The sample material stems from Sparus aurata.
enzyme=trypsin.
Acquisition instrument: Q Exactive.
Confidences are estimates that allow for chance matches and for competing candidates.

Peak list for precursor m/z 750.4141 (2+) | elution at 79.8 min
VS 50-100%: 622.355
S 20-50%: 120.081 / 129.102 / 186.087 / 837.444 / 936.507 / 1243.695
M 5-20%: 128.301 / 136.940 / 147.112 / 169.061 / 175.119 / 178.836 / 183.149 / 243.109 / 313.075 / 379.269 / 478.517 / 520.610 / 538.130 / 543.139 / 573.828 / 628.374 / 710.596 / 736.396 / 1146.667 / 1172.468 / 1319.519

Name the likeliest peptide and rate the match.
1. GQAPPLVTTNFQVK 99%

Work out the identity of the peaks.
{"120.081": "Imm-F", "129.102": "y(1)-H2O", "147.112": "y(1)", "169.061": "b(2)-NH3", "186.087": "b(2)", "573.828": "y(10)^2+", "622.355": "y(11)^2+", "736.396": "y(6)", "837.444": "y(7)", "936.507": "y(8)", "1243.695": "y(11)"}